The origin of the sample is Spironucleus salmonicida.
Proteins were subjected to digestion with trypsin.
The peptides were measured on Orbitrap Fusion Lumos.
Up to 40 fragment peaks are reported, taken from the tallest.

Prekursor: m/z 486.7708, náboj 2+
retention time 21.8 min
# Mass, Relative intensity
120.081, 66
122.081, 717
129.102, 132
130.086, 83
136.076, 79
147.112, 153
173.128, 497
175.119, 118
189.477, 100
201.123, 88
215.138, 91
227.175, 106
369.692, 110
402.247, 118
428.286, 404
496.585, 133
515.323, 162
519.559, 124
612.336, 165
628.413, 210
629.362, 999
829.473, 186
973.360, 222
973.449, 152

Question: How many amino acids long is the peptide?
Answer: It has 9 residues.

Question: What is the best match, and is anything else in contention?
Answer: [+42.0106]-TSINSPAIK (0.99)

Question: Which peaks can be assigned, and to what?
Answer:
129.102  y1-H2O
130.086  y1-NH3
147.112  y1
173.128  internal SI-CO
201.123  internal SI
428.286  y4
515.323  y5
612.336  y6-NH3
629.362  y6
829.473  y8

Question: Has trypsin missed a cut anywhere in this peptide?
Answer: None were missed.

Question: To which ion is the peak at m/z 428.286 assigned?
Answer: Peak at m/z 428.286, assigned y4: the last 4 residues (PAIK), charge 1+.

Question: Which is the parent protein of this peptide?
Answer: Transmembrane protein (SS50377_10316, S5ULZ2), residues 37 to 45; the same sequence is also encoded elsewhere (other genes: 1).

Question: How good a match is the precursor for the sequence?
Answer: The calculated m/z comes out at 486.7717, for an error of -1.8 ppm.